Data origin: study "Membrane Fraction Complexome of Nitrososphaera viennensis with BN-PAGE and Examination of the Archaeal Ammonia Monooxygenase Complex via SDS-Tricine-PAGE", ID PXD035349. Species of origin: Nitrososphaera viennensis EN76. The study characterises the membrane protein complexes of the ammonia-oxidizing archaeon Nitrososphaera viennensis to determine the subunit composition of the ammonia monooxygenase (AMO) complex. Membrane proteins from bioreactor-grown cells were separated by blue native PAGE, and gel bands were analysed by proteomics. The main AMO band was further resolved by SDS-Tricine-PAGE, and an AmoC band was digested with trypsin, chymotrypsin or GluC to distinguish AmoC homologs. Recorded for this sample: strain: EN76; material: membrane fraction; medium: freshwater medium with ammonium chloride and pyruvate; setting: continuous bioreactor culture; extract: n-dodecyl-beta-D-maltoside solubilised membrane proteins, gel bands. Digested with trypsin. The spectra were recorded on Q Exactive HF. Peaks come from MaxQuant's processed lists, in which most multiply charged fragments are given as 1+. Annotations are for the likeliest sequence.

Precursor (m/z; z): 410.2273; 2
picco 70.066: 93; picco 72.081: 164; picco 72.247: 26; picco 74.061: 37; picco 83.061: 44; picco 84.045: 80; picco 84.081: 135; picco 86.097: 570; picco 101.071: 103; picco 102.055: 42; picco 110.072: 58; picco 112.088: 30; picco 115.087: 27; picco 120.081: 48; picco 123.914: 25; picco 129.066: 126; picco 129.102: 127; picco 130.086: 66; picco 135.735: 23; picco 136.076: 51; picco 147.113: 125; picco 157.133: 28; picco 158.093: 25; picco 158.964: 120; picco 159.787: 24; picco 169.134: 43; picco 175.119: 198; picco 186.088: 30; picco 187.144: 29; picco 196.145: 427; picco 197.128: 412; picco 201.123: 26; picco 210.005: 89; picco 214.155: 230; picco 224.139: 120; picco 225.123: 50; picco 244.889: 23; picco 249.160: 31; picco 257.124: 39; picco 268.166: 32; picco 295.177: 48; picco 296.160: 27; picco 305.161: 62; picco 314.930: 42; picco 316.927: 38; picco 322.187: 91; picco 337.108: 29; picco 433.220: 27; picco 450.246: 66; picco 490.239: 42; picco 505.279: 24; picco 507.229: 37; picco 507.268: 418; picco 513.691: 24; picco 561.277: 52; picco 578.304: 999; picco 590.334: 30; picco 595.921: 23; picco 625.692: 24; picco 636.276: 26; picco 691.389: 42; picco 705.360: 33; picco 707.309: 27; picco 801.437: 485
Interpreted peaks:
  175.119 y1
  322.187 y2
  450.246 y3
  507.268 y4
  578.304 y5
  691.389 y6
  158.093 y1-NH3
  305.161 y2-NH3
  433.220 y3-NH3
  490.239 y4-NH3
  561.277 y5-NH3
  224.139 b2-H2O
  225.123 b2-NH3
  295.177 b3-H2O
  296.160 b3-NH3
  101.071 a1
  214.155 a2
  129.066 internal AG
  186.088 internal GQ
  257.124 internal AGQ
  84.045 imm Q-NH3
  86.097 imm L/I
  112.088 imm R-NH3
  120.081 imm F
ID: QIAGQFR
Probability: 99%
Modifications: none
Elemental formula: C36H58N12O10
Calculated mass: 818.4399 Da
Precursor mass error: +0.2 ppm
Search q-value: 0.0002
Source protein: Putative ferredoxin (NVIE_000890, A0A060HFW9)
Protein's organism: Nitrososphaera viennensis
Observed mass: 818.440 Da